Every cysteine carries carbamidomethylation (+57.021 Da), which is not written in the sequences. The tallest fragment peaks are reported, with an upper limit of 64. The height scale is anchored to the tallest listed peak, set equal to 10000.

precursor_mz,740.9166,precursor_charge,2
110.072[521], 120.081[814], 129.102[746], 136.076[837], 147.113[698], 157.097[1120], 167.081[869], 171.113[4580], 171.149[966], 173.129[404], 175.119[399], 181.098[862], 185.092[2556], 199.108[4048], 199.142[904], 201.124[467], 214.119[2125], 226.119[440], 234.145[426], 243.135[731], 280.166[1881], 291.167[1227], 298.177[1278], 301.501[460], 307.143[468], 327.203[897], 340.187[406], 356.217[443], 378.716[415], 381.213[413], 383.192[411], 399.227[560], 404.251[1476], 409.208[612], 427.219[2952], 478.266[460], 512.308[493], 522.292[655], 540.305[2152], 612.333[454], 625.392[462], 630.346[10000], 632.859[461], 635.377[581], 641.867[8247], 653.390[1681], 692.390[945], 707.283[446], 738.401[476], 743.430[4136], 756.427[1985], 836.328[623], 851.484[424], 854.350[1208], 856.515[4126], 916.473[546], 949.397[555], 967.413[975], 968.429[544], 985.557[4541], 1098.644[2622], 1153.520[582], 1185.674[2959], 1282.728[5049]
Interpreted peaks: 147.113 y(1) +K, 234.145 y(2) +S, 291.167 y(3) +G, 404.251 y(4) +L, 630.346 y(6) +PE, 743.430 y(7) +L, 856.515 y(8) +L, 985.557 y(9) +E, 1098.644 y(10) +L, 1185.674 y(11) +S, 1282.728 y(12) +P, 641.867 y(12)^2, 692.390 y(13)^2 +T, 199.108 b(2) +PT, 383.192 b(4) +PS, 738.401 b(7) +LEL, 851.484 b(8) +L, 129.102 y(1)-H2O, 612.333 y(6)-H2O, 632.859 y(12)-H2O^2, 181.098 b(2)-H2O, 478.266 b(5)-H2O, 171.113 a(2), 157.097 int PS-CO, 167.081 int PS-H2O, 173.129 int SL-CO, 185.092 int PS, 201.124 int SL, 243.135 int LE, 280.166 int PSL-H2O, 298.177 int PSL, 340.187 int LPE, 356.217 int LEL, 399.227 int TPSL, 427.219 int PSLE, 540.305 int PSLEL, 653.390 int PSLELL
Leading candidate: PTPSLELLPELGSK (prob. 99%)
Molecular formula: C67H113N15O22
Mass error: +0.1 ppm
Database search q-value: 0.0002
From protein: [histone H3]-lysine(9) N-methyltransferase (EHMT1, A0A3Q2U3H4)
Protein's organism: Gallus gallus
Precursor neutral mass: 1479.819 Da
Order not fixed by the main ion series: P9-E10

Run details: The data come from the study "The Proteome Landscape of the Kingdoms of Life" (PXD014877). The sample: organism: Gallus gallus; fraction: high-pH fraction 7. Digestion of the proteins employed trypsin. Instrument: Q Exactive; fragmentation: HCD.